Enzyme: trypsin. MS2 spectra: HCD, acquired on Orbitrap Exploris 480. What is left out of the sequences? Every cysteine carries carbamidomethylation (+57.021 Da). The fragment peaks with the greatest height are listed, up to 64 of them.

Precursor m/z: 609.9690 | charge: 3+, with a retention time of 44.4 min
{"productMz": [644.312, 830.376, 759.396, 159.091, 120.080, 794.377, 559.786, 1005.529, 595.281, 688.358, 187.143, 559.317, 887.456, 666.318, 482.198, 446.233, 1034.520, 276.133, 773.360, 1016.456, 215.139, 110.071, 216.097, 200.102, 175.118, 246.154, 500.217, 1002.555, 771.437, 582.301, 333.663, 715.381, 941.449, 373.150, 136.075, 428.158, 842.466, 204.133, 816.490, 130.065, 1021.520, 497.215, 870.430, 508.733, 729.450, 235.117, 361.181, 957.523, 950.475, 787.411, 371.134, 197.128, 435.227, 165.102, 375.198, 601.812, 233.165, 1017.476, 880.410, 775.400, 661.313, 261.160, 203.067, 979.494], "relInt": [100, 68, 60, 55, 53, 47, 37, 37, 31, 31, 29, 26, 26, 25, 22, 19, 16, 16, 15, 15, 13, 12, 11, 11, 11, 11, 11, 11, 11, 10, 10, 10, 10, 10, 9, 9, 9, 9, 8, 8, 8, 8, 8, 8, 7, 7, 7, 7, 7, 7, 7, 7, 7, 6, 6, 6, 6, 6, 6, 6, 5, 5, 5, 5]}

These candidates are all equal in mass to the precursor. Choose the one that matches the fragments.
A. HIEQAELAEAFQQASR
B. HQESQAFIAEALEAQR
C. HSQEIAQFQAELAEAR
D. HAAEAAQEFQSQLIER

Option: C; peptide: HSQEIAQFQAELAEAR. Matched ions (b and y): 1 for A, 4 for B, 15 for C and 2 for D.

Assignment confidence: 99%
Assignments:
y1	175.118
y2	246.154
y3	375.198
y4	446.233
y5	559.317
y6	688.358
y7	759.396
y8	887.456
y9	1034.520
b4	482.198
b5	595.281
b6	666.318
b6^2	333.663
b7	794.377
b8	941.449
y8-17	870.430
y8-18^2	435.227
immonium H	110.071
immonium F	120.080